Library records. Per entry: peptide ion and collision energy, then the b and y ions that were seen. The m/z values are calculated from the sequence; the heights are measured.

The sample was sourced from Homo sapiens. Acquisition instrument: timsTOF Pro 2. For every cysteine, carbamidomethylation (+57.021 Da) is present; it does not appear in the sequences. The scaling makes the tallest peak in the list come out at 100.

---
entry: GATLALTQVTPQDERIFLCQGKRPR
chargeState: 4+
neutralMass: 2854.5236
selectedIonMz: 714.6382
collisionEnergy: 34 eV
masses: [230.114, 343.198, 414.235, 507.785, 527.319, 581.319, 613.389, 628.366, 715.912, 780.433, 837.946, 855.493, 901.478, 901.976, 921.491, 950.502, 1292.687, 1399.758]
heights: [85, 69, 78, 88, 44, 83, 29, 100, 61, 15, 14, 14, 15, 92, 36, 72, 71, 29]
annotation: ["b3+", "b4+", "b5+", "y8++", "b6+", "y9++", "y5+", "b7+", "y11++", "y12++", "y13++", "b9+", "y7+", "y14++", "b17++", "y15++", "b23++", "y24++"]

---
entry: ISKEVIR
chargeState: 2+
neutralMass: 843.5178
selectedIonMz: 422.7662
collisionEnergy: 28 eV
masses: [288.203, 387.271, 458.261, 516.314, 557.329, 644.409, 670.413, 731.441]
heights: [24, 36, 26, 100, 22, 20, 4, 73]
annotation: ["y2+", "y3+", "b4+", "y4+", "b5+", "y5+", "b6+", "y6+"]

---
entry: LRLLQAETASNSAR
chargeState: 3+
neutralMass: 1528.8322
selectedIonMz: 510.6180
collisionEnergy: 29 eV
masses: [246.156, 267.635, 270.192, 312.713, 333.188, 383.277, 447.231, 463.277, 496.361, 534.263, 605.300, 624.419, 695.456, 706.348, 824.499, 835.390, 906.428, 925.547, 996.584]
heights: [10, 17, 13, 14, 24, 15, 35, 8, 28, 100, 41, 33, 47, 43, 22, 9, 8, 3, 4]
annotation: ["y2+", "y5++", "b2+", "b5++", "y3+", "b3+", "y4+", "b8++", "b4+", "y5+", "y6+", "b5+", "b6+", "y7+", "b7+", "y8+", "y9+", "b8+", "b9+"]

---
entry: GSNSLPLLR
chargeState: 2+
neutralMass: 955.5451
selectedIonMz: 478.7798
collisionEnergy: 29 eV
masses: [259.104, 346.136, 401.287, 498.340, 556.273, 611.424, 698.456, 812.499, 899.531]
heights: [14, 19, 7, 100, 4, 16, 16, 8, 3]
annotation: ["b3+", "b4+", "y3+", "y4+", "b6+", "y5+", "y6+", "y7+", "y8+"]

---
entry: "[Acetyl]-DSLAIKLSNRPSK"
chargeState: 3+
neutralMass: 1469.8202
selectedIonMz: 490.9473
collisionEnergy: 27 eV
masses: [245.077, 358.161, 429.198, 465.280, 521.822, 557.341, 670.377, 929.553, 1113.674]
heights: [100, 21, 23, 45, 21, 71, 39, 10, 19]
annotation: ["b2+", "b3+", "b4+", "y8++", "y9++", "y10++", "b6+", "y8+", "y10+"]

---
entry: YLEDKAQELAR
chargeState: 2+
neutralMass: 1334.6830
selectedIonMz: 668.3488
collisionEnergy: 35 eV
masses: [277.155, 359.240, 488.283, 521.224, 616.341, 649.319, 687.378, 720.356, 815.473, 930.500, 1059.543, 1161.579]
heights: [18, 67, 42, 84, 18, 42, 100, 56, 67, 56, 45, 73]
annotation: ["b2+", "y3+", "y4+", "b4+", "y5+", "b5+", "y6+", "b6+", "y7+", "y8+", "y9+", "b10+"]

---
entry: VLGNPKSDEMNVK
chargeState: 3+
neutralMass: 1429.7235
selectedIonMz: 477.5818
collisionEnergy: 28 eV
masses: [213.160, 360.224, 475.734, 491.265, 524.261, 581.282, 609.793, 620.307, 666.335, 735.334, 822.366, 950.461, 1047.514]
heights: [12, 24, 27, 45, 100, 19, 38, 33, 39, 19, 55, 22, 9]
annotation: ["b2+", "y3+", "y8++", "y4+", "y9++", "y10++", "y11++", "y5+", "y12++", "y6+", "y7+", "y8+", "y9+"]

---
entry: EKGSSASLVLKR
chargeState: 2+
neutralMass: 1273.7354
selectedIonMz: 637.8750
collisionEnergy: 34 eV
masses: [303.214, 315.166, 402.198, 515.366, 628.450, 715.482, 786.520, 873.552, 960.584, 972.536, 1017.605, 1100.631]
heights: [78, 32, 29, 73, 56, 62, 59, 37, 12, 13, 100, 50]
annotation: ["y2+", "b3+", "b4+", "y4+", "y5+", "y6+", "y7+", "y8+", "y9+", "b10+", "y10+", "b11+"]

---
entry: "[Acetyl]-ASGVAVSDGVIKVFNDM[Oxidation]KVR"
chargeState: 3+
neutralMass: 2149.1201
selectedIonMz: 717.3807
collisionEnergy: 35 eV
masses: [258.108, 274.187, 428.214, 549.318, 576.813, 633.355, 711.400, 778.388, 786.363, 812.430, 861.964, 897.483, 925.456, 1024.524, 1152.619]
heights: [13, 14, 24, 39, 44, 83, 28, 27, 12, 89, 100, 28, 12, 12, 27]
annotation: ["b3+", "y2+", "b5+", "y4+", "y9++", "y10++", "y12++", "y6+", "b9+", "y14++", "y15++", "y16++", "y7+", "y8+", "y9+"]